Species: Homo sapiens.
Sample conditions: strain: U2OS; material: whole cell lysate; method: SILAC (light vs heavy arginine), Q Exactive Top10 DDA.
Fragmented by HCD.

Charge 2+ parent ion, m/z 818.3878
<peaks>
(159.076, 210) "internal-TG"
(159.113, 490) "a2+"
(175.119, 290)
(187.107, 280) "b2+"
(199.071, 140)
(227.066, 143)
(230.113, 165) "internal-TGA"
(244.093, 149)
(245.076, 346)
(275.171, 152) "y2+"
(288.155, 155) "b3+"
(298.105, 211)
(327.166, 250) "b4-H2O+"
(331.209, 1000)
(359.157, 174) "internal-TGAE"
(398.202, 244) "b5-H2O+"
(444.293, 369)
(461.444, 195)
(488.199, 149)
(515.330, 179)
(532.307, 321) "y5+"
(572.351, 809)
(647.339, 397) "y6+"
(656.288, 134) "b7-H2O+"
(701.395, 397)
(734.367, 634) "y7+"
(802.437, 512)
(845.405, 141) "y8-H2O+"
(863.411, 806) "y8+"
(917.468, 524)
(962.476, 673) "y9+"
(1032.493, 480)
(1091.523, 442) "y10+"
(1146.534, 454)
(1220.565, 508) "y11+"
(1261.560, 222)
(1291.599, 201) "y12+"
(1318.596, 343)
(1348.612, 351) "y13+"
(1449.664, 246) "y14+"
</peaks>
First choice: SVTGAEEVESN(+0.98)GSLQK (0.99)
PTMs: deamidation on N11; Theoretical neutral mass: 1634.7635 Da; Precursor mass error: -1.5 ppm; Share of listed intensity explained: 50%; Protein: Calpain-2 catalytic subunit (CAPN2, P17655)